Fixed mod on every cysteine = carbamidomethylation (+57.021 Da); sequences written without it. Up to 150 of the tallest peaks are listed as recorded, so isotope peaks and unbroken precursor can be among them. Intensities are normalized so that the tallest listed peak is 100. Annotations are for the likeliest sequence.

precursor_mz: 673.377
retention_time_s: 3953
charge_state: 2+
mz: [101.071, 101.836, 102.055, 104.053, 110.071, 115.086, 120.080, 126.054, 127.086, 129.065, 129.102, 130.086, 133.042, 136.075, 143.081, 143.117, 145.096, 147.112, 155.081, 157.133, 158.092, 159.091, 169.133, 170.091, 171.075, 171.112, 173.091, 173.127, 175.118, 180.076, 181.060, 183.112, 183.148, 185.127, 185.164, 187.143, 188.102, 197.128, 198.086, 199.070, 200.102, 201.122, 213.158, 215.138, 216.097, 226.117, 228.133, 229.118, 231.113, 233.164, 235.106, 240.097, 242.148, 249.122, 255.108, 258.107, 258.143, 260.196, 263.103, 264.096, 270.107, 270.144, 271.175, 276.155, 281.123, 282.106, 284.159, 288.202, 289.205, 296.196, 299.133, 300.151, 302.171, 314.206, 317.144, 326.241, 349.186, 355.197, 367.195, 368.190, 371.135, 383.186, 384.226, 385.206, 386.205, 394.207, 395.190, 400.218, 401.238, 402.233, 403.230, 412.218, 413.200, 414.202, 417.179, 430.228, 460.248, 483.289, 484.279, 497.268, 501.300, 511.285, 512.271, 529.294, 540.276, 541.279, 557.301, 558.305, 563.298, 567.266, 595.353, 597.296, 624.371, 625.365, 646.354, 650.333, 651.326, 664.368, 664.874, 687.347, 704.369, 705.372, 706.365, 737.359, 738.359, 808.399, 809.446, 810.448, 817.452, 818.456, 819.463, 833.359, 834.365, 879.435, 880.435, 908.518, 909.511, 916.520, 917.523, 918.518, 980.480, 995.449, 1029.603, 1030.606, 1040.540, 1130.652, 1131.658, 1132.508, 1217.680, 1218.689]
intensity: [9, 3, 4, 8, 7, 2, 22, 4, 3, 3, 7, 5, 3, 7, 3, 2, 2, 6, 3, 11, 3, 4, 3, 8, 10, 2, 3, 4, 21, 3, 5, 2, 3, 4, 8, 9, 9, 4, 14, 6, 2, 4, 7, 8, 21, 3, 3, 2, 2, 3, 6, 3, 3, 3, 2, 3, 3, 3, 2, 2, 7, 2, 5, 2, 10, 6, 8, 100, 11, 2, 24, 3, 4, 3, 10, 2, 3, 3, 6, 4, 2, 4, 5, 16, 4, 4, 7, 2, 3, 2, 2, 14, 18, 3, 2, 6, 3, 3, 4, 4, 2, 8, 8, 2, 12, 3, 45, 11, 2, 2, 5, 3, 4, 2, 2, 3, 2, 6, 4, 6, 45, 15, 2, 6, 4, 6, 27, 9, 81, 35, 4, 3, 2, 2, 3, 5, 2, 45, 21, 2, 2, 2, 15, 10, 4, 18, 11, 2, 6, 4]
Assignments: 175.12 -> y1, 288.20 -> y2, 403.23 -> y3, 460.25 -> y4, 557.30 -> y5, 704.37 -> y6, 817.45 -> y7, 916.52 -> y8, 1029.60 -> y9, 1130.65 -> y10, 1217.68 -> y11, 216.10 -> b2, 317.14 -> b3, 430.23 -> b4, 529.29 -> b5, 158.09 -> y1-NH3, 271.18 -> y2-NH3, 540.28 -> y5-NH3, 687.35 -> y6-NH3, 198.09 -> b2-H2O, 199.07 -> b2-NH3, 299.13 -> b3-H2O, 412.22 -> b4-H2O, 413.20 -> b4-NH3, 511.29 -> b5-H2O, 512.27 -> b5-NH3, 624.37 -> b6-H2O, 1040.54 -> b10-H2O, 101.07 -> a1, 188.10 -> a2, 402.23 -> a4, 501.30 -> a5, 664.37 -> precursor-H2O²⁺, 127.09 -> internal-PG-CO, 155.08 -> internal-PG, 185.16 -> internal-LV-CO, 187.14 -> internal-TL-CO, 197.13 -> internal-TL-H2O, 201.12 -> internal-DL-CO, 213.16 -> internal-LV, 215.14 -> internal-TL, 229.12 -> internal-DL, 270.11 -> internal-PGD, 284.16 -> internal-STL-H2O, 296.20 -> internal-TLV-H2O, 302.17 -> internal-STL, 314.21 -> internal-TLV, 326.24 -> internal-LVL, 401.24 -> internal-STLV, 120.08 -> imm F, 289.21 -> y2 M+1, 414.20 -> b4-NH3 M+1, 541.28 -> y5-NH3 M+1, 558.31 -> y5 M+1, 664.87 -> precursor-H2O²⁺ M+1, 705.37 -> y6 M+1, 818.46 -> y7 M+1, 819.46 -> y7 M+2, 917.52 -> y8 M+1, 918.52 -> y8 M+2, 1030.61 -> y9 M+1, 1131.66 -> y10 M+1, 1218.69 -> y11 M+1
First choice: QSTLVLFPGDLR
Confidence: 99%
Competing matches: none close
Formula: C61H100N16O18
Theoretical neutral mass: 1344.7402 Da
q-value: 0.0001
Protein's organism: Homo sapiens
Observed mass: 1344.739 Da

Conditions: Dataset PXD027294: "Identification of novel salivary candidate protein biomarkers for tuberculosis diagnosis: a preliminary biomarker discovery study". Source species: Homo sapiens. Sample conditions: material: saliva. For digestion, trypsin was used. Measured on Q Exactive (HCD).